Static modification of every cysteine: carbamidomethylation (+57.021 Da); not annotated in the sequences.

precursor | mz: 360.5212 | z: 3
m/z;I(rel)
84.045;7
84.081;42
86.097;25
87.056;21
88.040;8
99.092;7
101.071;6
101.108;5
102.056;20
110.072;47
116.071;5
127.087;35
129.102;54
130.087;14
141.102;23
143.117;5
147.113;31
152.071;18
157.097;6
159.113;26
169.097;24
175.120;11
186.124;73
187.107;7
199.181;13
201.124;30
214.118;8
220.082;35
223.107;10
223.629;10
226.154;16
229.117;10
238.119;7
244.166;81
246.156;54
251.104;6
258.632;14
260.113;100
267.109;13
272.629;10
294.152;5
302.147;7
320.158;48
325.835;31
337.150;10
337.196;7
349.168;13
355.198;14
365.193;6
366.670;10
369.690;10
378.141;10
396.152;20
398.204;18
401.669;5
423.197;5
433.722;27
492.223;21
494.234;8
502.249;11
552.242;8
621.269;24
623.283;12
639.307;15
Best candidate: NVAGVHEEPK
Match probability: 99%
Formula: C46H74N14O16
Calculated monoisotopic mass: 1078.5407 Da
Share of listed intensity explained: 48%
Bond coverage: 8 of 9
Protein: HIG1 domain-containing protein (CELE_M05D6.5, Q21524)
Location: 10-19
Residues the ladder does not order: N1-V2
Assigned peaks:
m/z 84.045: imm E-H2O
m/z 84.081: imm K-NH3
m/z 87.056: a1
m/z 101.108: imm K
m/z 102.056: imm E
m/z 110.072: imm H
m/z 129.102: y1-H2O
m/z 130.087: y1-NH3
m/z 147.113: y1
m/z 186.124: a2
m/z 187.107: y3^2
m/z 214.118: b2
m/z 226.154: y2-H2O
m/z 244.166: y2
m/z 320.158: y5^2
m/z 355.198: y3-H2O
m/z 365.193: internal AGVH
m/z 369.690: y6^2
m/z 378.141: internal HEE-H2O
m/z 396.152: internal HEE
m/z 398.204: y7^2
m/z 423.197: internal GVHE
m/z 433.722: y8^2
m/z 502.249: y4
m/z 639.307: y5

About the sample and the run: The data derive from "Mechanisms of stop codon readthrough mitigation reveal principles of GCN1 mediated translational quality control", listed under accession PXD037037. Species in the dataset: Caenorhabditis elegans and Homo sapiens. Digested with trypsin. Instrument = Q Exactive HF; fragmentation = HCD.